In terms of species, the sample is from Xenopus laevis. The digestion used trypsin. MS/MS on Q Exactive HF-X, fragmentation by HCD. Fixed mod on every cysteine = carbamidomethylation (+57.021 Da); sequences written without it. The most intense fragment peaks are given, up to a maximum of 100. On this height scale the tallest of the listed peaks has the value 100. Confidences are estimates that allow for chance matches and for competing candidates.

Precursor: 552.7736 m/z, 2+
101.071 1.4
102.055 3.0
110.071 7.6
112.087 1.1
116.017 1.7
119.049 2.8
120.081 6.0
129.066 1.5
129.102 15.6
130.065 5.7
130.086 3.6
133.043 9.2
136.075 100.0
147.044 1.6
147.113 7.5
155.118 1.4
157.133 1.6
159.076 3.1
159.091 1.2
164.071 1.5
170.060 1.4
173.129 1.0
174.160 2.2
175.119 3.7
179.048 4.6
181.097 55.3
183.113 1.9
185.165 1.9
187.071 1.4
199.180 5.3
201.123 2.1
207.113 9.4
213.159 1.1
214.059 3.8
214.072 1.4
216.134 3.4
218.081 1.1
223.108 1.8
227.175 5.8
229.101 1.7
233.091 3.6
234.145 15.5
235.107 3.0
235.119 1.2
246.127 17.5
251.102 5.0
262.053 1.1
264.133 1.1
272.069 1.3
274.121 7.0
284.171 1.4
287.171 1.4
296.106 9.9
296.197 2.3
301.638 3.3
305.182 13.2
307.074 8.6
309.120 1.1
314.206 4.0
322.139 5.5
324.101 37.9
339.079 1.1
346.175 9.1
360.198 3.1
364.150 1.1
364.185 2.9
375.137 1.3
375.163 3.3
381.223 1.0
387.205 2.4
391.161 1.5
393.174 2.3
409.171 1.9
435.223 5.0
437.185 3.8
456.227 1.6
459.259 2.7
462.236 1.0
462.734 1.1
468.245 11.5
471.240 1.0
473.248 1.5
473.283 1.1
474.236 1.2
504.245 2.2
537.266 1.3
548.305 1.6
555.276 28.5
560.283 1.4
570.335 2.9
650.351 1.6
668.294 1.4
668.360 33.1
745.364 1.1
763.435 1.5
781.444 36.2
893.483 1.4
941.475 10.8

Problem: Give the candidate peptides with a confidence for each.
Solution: YCIISYASK
Estimated confidence: almost certain, 99%
Other candidates: none found

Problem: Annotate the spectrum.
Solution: 136.075 [Y immonium]; 324.101 [b2+]; 781.444 [y7+]; 668.360 [y6+]; 555.276 [y5+]; 246.127 [internal-CI-CO]; 129.102 [y1-H2O+]; 234.145 [y2+]; 305.182 [y3+]; 468.245 [y4+]; 941.475 [y8+]; 296.106 [a2+]; 207.113 [internal-YA-CO]; 133.043 [C(cam) immonium]; 346.175 [internal-ISY-H2O]; 147.113 [y1+]; 274.121 [internal-CI]; 227.175 [internal-II]; 322.139 [internal-SYA]; 199.180 [internal-II-CO]; 251.102 [internal-SY]; 435.223 [internal-ISYA]; 314.206 [internal-IIS]; 437.185 [b3+]; 233.091 [internal-SY-H2O]; 130.086 [y1-NH3+]; 216.134 [y2-H2O+]; 159.076 [internal-AS]; 235.107 [internal-YA]; 364.185 [internal-ISY]; 387.205 [internal-CII]; 296.197 [internal-IIS-H2O]; 201.123 [internal-IS]; 183.113 [internal-IS-H2O]; 409.171 [internal-SYAS]; 223.108 [internal-SY-CO]; 650.351 [y6-H2O+]; 763.435 [y7-H2O+]; 287.171 [y3-H2O+]; 537.266 [y5-H2O+]; 474.236 [internal-CIIS]; 462.734 [y8-H2O++ M+1]; 471.240 [y8++]; 462.236 [y8-H2O++]; 173.129 [internal-IS-CO]

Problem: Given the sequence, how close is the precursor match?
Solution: The calculated m/z is 552.7733, so the error is +0.5 ppm.